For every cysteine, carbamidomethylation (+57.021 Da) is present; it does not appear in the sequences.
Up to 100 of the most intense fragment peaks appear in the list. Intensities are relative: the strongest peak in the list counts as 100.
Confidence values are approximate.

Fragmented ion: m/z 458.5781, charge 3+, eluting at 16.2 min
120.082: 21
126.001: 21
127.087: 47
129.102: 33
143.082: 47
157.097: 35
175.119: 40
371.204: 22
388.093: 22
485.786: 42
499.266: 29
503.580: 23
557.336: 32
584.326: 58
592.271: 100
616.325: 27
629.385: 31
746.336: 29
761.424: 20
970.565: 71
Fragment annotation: [(970.565, "y9"), (584.326, "y12-CH4SO++"), (143.082, "b2"), (485.786, "y9++"), (175.119, "y1"), (557.336, "y5"), (616.325, "y12++")]
ID: AAGGM[+15.9949]PSTKPTALR (high, 90%)
Modifications: oxidation on M5
Chemical formula: C57H100N18O19S
Precursor mass error: -0.6 ppm
Explained intensity: 42%
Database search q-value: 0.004
Taxon: Olea europaea
Precursor neutral mass: 1372.712 Da
Specificity: one end was not made by the enzyme

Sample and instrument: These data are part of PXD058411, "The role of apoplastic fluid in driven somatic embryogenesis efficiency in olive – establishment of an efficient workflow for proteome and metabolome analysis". The sample analysed here came from Olea europaea subsp. europaea. enzyme=trypsin. The instrument was Orbitrap Exploris 240.